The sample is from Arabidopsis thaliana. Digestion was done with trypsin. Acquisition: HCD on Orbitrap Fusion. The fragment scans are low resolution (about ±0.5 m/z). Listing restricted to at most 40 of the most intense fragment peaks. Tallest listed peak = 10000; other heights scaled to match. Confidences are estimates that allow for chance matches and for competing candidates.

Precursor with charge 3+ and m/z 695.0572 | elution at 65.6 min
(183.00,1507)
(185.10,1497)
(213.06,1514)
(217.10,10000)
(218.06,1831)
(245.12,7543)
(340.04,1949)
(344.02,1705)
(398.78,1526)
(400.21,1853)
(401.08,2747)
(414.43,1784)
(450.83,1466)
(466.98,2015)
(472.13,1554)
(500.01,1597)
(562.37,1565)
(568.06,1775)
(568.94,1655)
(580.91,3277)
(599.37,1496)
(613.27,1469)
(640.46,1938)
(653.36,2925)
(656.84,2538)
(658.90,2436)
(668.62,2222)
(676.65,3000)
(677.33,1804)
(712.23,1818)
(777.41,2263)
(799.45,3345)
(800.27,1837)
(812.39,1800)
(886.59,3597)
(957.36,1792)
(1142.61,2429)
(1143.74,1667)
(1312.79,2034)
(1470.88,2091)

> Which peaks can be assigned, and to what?
y7: 799.45
y7²⁺: 400.21
y8 +S: 886.59
y9 +A: 957.36
y11 +NA: 1142.61
y13 +GI: 1312.79
y13²⁺: 656.84
y15 +SA: 1470.88
y18³⁺ +GVL: 580.91
b2 +PF: 245.12
b4 +VG: 401.08
b6 +VL: 613.27
b13²⁺: 599.37
b17²⁺: 812.39
a2: 217.10
y7+i: 800.27
y11+i: 1143.74

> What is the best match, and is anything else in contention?
PFVGVLSAGINAASPNKELAK [confident, 99%]

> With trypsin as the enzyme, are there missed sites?
Missed sites: 1, after K17.

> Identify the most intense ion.
For m/z 217.10, the assignment is a2: the first 2 residues (PF), charge 1+, minus CO.

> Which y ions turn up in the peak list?
y7, y8, y9, y11, y13, y15 and y18.